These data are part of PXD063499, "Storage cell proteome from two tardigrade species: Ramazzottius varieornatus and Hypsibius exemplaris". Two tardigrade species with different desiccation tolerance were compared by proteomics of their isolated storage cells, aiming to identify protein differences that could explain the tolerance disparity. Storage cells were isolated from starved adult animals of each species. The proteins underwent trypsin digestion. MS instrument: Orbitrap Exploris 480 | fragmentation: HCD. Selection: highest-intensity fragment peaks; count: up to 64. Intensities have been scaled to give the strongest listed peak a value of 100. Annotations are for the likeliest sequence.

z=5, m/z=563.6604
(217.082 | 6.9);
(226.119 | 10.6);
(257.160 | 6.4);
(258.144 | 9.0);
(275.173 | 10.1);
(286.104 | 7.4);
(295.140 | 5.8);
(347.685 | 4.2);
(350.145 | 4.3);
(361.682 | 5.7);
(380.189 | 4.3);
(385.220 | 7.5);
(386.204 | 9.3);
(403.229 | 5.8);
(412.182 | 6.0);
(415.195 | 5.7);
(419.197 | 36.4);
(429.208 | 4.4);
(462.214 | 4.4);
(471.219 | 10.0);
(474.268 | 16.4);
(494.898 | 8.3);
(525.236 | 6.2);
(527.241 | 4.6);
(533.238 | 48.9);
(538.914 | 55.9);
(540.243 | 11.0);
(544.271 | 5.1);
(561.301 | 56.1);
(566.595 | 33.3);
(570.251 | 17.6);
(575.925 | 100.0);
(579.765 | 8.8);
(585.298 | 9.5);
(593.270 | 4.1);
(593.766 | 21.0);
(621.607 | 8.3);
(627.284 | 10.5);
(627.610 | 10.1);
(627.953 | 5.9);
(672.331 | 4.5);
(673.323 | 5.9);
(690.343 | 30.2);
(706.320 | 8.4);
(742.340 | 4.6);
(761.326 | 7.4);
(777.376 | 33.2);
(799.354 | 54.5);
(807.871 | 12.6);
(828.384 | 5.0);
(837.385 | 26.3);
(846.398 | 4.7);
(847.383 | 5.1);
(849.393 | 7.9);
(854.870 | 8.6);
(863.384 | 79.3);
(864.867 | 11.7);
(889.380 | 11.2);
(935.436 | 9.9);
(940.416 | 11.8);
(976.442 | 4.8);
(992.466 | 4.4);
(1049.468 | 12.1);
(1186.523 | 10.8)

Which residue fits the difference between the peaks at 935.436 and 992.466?
The gap equals 57.030 and corresponds to glycine (G), which has a residue mass of 57.021.

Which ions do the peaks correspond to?
275.173 is y2 +QK; 403.229 is y3 +Q; 474.268 is y4 +A; 561.301 is y5 +S; 690.343 is y6 +E; 777.376 is y7 +S; 935.436 is y9 +AS; 992.466 is y10 +G; 385.220 is b3 +VRE; 585.298 is b5 +AE; 361.682 is b6 2+ +H; 837.385 is b7 +D; 419.197 is b7 2+; 1049.468 is b9 +PD; 525.236 is b9 2+; 1186.523 is b10 +H; 593.766 is b10 2+; 706.320 is b12 2+ +PQ; 471.219 is b12 3+; 494.898 is b13 3+ +A; 799.354 is b14 2+ +D; 533.238 is b14 3+; 863.384 is b15 2+ +Q; 575.925 is b15 3+; 940.416 is b17 2+ +PG; 627.284 is b17 3+; 257.160 is y2-H2O; 258.144 is y2-NH3; 386.204 is y3-NH3; 544.271 is y5-NH3; 672.331 is y6-H2O; 673.323 is y6-NH3; 380.189 is y7-H2O 2+; 846.398 is y8-H2O; 854.870 is b15-NH3 2+; 217.082 is internal-SE; 226.119 is internal-PQ; 350.145 is internal-HDP; 412.182 is internal-PQAD; 415.195 is internal-SAQQ; 540.243 is internal-PQADQ

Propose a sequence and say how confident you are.
* VREAEHDPDHPQADQPGASSESAQQK, probability 99%

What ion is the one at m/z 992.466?
The peak at m/z 992.466 is assigned to y10, which represents the last 10 residues (GASSESAQQK), charge 1+.

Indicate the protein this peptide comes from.
Uncharacterized protein (RvY_00942-1, A0A1D1UEJ7, Ramazzottius varieornatus), residues 65 to 90.

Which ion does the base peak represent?
m/z 575.925: b15 3+, the first 15 residues (VREAEHDPDHPQADQ), charge 3+.